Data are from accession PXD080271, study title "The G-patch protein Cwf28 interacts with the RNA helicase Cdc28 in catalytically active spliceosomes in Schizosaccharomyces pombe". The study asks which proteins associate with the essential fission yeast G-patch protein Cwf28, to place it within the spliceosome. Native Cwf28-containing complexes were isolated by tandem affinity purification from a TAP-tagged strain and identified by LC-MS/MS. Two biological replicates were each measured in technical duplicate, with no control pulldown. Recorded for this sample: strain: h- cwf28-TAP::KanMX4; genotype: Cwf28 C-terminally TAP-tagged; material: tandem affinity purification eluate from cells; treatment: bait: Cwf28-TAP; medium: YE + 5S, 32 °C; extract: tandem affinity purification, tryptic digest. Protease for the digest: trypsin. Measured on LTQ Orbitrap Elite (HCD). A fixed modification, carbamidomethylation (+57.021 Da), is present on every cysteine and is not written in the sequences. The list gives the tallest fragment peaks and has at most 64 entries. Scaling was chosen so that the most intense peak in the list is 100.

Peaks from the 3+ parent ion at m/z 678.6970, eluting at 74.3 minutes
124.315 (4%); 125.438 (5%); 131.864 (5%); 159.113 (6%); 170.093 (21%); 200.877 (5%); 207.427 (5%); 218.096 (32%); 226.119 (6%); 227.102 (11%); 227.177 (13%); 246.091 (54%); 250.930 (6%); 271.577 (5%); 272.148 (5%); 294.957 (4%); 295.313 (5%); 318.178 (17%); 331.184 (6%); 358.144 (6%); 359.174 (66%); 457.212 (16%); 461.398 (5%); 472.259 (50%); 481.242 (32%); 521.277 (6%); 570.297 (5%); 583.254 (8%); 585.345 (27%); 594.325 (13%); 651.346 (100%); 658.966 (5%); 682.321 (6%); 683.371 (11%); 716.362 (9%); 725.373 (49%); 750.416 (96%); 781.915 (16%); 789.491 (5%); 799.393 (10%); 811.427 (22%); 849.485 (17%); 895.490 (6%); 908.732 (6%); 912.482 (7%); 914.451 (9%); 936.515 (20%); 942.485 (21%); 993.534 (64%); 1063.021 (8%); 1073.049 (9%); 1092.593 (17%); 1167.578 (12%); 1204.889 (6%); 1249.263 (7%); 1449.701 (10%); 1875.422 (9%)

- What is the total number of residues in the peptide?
  It contains 19 residues.

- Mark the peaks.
  318.178 y3 +NGK
481.242 y4 +Y
594.325 y5 +I
651.346 y6 +G
750.416 y7 +V
849.485 y8 +V
936.515 y9 +S
993.534 y10 +G
1092.593 y11 +V
725.373 y14++ +PEM
781.915 y15++ +L
246.091 b2 +NM
359.174 b3 +I
472.259 b4 +I
585.345 b5 +L
942.485 b8 +PEM
716.362 y14-H2O++
1167.578 b11-H2O
218.096 a2
331.184 a3
227.102 int(PE)
227.177 int(II)
358.144 int(PEM)
457.212 int(PEMV)

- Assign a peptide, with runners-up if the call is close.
  NMIILPEMVGSVVGIYNGK (99%)

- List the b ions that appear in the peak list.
  b2, b3, b4, b5 and b8.